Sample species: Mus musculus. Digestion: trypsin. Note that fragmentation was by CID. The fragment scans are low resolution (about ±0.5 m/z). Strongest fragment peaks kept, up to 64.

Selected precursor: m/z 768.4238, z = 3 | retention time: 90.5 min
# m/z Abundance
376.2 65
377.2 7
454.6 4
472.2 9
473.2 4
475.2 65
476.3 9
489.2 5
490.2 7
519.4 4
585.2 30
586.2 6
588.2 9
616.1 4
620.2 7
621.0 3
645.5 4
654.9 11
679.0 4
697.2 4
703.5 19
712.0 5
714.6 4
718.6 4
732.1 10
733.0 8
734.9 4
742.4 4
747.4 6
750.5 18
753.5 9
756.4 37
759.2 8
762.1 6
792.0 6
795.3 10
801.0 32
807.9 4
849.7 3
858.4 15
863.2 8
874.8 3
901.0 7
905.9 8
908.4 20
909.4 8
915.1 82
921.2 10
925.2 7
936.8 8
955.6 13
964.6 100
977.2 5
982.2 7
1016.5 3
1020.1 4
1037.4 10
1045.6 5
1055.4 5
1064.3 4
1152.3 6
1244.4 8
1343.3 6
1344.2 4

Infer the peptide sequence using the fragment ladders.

In neutral form, the 3+ precursor at m/z 768.4238 has a mass of 2302.250 Da.

Starting from water plus a proton (19.018), the y series reads from the C-terminus:
y1 376.2: +357.2 = K(+229.16)
y2 475.2: +99.0 = V
y3 588.2: +113.0 = L/I
y4 703.5: +115.3 = D
y5 863.2: +159.7 = C(+57.02)
y6 977.2: +114.0 = N
y7 1064.3: +87.1 = S
Subtract the last y ion from the whole peptide (MH+): 1239.0 = a gap (residues unknown)

b ladder as read from the N-terminus, with a proton (1.007) as the base:
b2 472.2: +471.2 = a gap (could be E + L/I, or N + Q, after taking off the terminal +229.16, in either order)
b3 585.2: +113.0 = L/I
b5 795.3: +210.1 = a gap (could be L/I + P, in either order)
b6 908.4: +113.1 = L/I
b7 1037.4: +129.0 = E

From b 1037.4, y 1064.3 and the neutral mass: 202.6 = a gap (could be A + M, or T + T, in either order)

These singly charged ions give only part of the sequence: [gap 471.2]L[gap 210.1]LE[gap 202.6]SNC(+57.02)DLVK(+229.16). L stands for leucine or isoleucine, which have the same mass.

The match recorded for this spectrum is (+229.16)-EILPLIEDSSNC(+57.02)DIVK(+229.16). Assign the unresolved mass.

Gap 471.2 -> (+229.16)-EI (471.290)
Gap 210.1 -> PL (210.137)
Gap 202.6 -> DS (202.059)
Its calculated mass is 2302.250 Da, and the precursor gives 2302.250.

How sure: 99%
Interpreted peaks: 376.2 is y1 | 377.2 is y1 iso1 | 472.2 is b2 | 473.2 is b2 iso1 | 475.2 is y2 | 476.3 is y2 iso1 | 489.2 is y6++ | 585.2 is b3 | 586.2 is b3 iso1 | 588.2 is y3 | 620.2 is b9++ | 654.9 is b10-H2O++ | 703.5 is y4 | 795.3 is b5 | 801.0 is b12++ | 858.4 is b13++ | 863.2 is y5 | 905.9 is b14-H2O++ | 908.4 is b6 | 909.4 is b6 iso1 | 915.1 is b14++ | 955.6 is b15-H2O++ | 964.6 is b15++ | 977.2 is y6 | 1037.4 is b7 | 1064.3 is y7